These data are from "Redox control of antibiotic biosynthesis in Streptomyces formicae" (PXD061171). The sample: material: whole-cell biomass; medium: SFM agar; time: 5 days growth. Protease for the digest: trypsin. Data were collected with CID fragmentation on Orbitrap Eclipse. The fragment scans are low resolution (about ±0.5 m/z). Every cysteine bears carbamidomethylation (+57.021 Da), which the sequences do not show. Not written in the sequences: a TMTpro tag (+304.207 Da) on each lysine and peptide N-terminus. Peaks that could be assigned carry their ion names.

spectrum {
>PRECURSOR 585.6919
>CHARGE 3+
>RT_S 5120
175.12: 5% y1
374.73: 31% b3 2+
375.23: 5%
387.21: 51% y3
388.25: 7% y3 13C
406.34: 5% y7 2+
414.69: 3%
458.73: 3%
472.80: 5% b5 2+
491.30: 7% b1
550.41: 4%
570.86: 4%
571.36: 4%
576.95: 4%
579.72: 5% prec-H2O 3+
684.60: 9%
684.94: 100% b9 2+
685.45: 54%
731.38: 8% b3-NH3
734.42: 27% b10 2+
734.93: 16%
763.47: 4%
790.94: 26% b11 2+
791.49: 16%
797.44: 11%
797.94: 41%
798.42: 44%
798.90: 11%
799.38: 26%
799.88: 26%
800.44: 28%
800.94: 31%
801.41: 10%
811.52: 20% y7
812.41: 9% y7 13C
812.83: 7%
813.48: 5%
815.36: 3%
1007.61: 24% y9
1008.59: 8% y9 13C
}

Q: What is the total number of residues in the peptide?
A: Number of residues: 12.

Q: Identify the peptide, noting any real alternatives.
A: WTRPVPLVDVLR [99%]

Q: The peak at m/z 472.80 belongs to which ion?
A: The peak at m/z 472.80 is the ion b5 2+, which here means the first 5 residues (WTRPV), charge 2+.

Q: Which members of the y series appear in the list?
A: y1, y3, y7 and y9.

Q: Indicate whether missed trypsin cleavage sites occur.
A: Zero.

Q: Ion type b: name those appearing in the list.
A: b1, b3, b5, b9, b10 and b11.